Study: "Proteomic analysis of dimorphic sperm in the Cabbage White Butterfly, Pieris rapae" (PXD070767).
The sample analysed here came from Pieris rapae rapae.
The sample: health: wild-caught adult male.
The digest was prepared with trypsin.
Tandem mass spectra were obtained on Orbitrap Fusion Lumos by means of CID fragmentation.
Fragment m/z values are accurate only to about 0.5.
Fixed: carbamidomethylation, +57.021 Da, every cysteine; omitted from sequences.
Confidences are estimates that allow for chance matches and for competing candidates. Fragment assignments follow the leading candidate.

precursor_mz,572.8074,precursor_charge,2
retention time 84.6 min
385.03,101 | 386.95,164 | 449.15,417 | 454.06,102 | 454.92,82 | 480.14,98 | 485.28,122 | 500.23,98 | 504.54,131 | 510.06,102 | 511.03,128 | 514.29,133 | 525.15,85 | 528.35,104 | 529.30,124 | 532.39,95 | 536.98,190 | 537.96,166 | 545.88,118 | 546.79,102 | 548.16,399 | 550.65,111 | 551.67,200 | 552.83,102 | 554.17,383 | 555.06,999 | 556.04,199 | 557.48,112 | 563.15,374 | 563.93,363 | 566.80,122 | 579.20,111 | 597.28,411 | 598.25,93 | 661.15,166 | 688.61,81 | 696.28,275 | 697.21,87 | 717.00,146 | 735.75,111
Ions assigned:
y4+: 449.15
y5+ +V: 548.16
b4+: 385.03
b6+ +VI: 597.28
b7+ +V: 696.28
b6+ M+1: 598.25
b7+ M+1: 697.21
Candidate sequences: {"SSPLVIVSVDE": "90%"}
Modifications: none | Elemental formula: C50H85N11O19 | Calculated monoisotopic mass: 1143.6023 Da | Error: -1.8 ppm | Explained intensity: 24% | Bond coverage: 3 of 10 | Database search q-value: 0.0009 | Stretches of unproven order: S1-L4, V5-I6, S8-E11